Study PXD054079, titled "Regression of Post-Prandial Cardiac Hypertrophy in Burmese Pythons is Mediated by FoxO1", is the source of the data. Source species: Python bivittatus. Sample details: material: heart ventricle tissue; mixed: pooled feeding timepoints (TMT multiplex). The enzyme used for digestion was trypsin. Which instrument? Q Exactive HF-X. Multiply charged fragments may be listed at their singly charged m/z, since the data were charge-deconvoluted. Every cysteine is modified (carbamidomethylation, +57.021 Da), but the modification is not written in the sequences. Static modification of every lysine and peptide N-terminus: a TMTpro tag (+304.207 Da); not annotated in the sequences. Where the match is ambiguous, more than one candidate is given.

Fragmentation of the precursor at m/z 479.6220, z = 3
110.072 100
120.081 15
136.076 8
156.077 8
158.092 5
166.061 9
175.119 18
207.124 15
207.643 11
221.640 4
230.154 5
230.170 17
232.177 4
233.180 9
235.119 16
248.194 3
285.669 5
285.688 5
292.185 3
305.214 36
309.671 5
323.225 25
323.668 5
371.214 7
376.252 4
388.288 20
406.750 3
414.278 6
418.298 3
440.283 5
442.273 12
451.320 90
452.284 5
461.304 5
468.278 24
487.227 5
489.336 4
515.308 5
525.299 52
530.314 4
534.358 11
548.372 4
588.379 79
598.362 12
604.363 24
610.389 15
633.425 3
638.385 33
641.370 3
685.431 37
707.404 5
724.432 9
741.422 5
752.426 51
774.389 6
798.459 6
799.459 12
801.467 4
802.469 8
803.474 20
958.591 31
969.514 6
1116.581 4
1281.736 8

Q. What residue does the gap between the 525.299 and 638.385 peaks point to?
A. The peaks are 113.086 apart, matching leucine or isoleucine (L/I) with residue mass 113.084.

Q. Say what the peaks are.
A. 110.07 (imm H) | 451.32 (y1) | 588.38 (y2) | 525.30 (b2) | 752.43 (b4) | 685.43 (y3) | 305.21 (tag ion) | 638.39 (b3) | 468.28 (b1) | 235.12 (int(PH)) | 207.12 (int(PH-CO)) | 610.39 (a3) | 724.43 (a4) | 136.08 (imm Y) | 969.51 (b6-NH3) | 440.28 (a1)

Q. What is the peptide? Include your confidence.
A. YGLNPHK
Confidence in the match: 99%

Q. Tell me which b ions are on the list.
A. b1, b2, b3 and b4.

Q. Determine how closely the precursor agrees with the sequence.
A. With a calculated m/z of 479.6217, the error comes to +0.6 ppm.

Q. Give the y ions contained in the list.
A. y1, y2 and y3.

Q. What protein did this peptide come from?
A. tRNA (uracil(54)-C(5))-methyltransferase (TRMT2A, A0A9F2KVU8), residues 75 to 81.